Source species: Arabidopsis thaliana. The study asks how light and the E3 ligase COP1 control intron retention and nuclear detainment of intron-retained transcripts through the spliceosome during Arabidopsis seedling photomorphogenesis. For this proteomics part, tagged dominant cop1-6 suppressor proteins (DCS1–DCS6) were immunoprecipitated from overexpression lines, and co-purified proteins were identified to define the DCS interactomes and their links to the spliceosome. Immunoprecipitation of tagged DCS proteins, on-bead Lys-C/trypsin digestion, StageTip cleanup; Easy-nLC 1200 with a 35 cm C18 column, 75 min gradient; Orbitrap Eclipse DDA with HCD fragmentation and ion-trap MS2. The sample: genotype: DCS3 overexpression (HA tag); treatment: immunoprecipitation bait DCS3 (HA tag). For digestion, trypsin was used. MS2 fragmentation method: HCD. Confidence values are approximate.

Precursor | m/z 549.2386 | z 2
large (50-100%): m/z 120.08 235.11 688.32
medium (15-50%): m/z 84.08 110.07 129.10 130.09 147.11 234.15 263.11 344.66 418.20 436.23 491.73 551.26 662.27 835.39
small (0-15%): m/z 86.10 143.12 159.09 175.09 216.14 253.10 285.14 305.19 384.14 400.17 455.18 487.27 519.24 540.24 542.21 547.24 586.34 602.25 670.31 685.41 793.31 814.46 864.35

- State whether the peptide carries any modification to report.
  No.

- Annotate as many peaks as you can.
  84.08 [Imm-K-NH3]; 110.07 [Imm-H]; 120.08 [Imm-F]; 129.10 [y1-H2O]; 130.09 [y1-NH3]; 147.11 [y1]; 216.14 [y2-H2O]; 234.15 [y2]; 235.11 [a2]; 253.10 [int. HD]; 263.11 [b2]; 285.14 [int. FH]; 305.19 [y3]; 344.66 [y6²⁺]; 384.14 [int. HDM]; 400.17 [int. FHD]; 418.20 [y7²⁺]; 436.23 [y4]; 455.18 [int. HDMA]; 491.73 [y8²⁺]; 519.24 [a4]; 540.24 [precursor-H2O²⁺]; 547.24 [b4]; 551.26 [y5]; 662.27 [b5]; 670.31 [y6-H2O]; 688.32 [y6]; 793.31 [b6]; 835.39 [y7]; 864.35 [b7]

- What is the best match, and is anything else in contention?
  DFFHDMASK
Certainty: very high, 99%
Alternative assignments: nothing close

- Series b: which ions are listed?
  b2, b4, b5, b6 and b7.

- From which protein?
  Uncharacterized protein (At2g23390, A0A178W2B7), residues 332 to 340 (other genes whose proteins hold it: 1).